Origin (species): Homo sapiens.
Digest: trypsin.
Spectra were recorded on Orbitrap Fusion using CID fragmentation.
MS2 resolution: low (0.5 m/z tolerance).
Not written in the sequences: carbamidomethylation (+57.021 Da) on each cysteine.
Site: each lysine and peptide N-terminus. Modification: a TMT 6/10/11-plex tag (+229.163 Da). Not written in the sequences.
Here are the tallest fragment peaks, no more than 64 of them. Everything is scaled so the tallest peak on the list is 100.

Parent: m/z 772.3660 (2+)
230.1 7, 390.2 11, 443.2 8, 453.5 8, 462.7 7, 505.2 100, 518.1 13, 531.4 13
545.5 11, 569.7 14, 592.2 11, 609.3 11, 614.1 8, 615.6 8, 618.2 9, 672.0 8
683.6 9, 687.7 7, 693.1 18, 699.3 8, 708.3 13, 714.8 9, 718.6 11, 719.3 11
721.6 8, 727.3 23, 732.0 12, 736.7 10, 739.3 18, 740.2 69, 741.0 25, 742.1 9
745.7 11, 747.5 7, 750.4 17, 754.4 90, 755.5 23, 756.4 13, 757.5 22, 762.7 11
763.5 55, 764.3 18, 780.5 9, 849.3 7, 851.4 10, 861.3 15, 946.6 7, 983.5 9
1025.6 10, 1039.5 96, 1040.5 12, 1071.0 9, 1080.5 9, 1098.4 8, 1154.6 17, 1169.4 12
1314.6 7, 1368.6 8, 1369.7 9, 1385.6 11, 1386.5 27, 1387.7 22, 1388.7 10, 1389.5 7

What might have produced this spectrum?
CDSTSSGSSALSR
Confidence: 99%

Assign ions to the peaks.
- 390.2: b1
- 505.2: b2
- 592.2: b3
- 693.1: b4
- 747.5: y8-NH3
- 763.5: p-H2O++
- 780.5: b5
- 849.3: b6-H2O
- 851.4: y9
- 1039.5: y11
- 1040.5: y11 M+1
- 1080.5: b9-H2O
- 1098.4: b9
- 1154.6: y12
- 1169.4: b10
- 1369.7: b12

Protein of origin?
Tumor necrosis factor receptor superfamily member 21 (TNFRSF21, O75509), residues 560 to 572.

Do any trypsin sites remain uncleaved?
No.

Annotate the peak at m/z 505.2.
The signal at m/z 505.2 is annotated b2: the first 2 residues (CD), charge 1+.

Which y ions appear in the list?
y9, y11 and y12.